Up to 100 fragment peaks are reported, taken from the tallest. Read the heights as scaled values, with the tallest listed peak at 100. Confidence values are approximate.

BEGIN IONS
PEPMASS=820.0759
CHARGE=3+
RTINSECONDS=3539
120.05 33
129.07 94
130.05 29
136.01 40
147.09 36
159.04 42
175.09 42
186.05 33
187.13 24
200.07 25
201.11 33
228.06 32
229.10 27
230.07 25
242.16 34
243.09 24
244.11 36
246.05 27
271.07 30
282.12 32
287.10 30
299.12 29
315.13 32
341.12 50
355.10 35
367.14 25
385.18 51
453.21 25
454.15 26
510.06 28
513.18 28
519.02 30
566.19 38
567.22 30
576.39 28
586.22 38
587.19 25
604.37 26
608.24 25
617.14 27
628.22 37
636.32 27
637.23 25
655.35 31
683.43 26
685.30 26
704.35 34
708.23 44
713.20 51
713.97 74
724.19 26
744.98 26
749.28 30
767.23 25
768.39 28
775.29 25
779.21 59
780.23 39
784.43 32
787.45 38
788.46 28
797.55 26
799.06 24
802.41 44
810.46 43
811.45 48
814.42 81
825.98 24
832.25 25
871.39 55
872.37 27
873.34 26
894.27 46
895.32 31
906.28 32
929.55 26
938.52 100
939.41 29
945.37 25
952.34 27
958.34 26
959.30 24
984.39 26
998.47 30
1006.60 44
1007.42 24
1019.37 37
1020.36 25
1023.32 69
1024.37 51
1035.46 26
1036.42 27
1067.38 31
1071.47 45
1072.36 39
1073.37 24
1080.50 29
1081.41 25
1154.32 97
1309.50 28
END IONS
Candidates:
* QLFH(cam)PDQLITGKEDAANNYAR, probability 0.45
* (cam)-QLFHPDQLITGKEDAANNYAR, probability 0.20
* (cam)-QLFHPDQLLTGKEDAANNYAR, probability 0.20
Peaks accounted for for the leading candidate:
y1	175.09
y2	246.05
y5	637.23
y6	708.23
y7	779.21
y8	894.27
y9	1023.32
y10(2+)	576.39
y12	1309.50
y12(2+)	655.35
y14(2+)	768.39
y15(2+)	832.25
y17(2+)	938.52
y18(2+)	1035.46
b2	242.16
b8	1036.42
y2-H2O	228.06
a6	767.23
imm F	120.05
imm Y	136.01
y7 iso1	780.23
y8 iso1	895.32
y9 iso1	1024.37

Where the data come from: In terms of species, the sample is from Exaiptasia diaphana. For digestion, trypsin was used. Acquired on Orbitrap Fusion Lumos with HCD. Fragment tolerance: 0.5 m/z.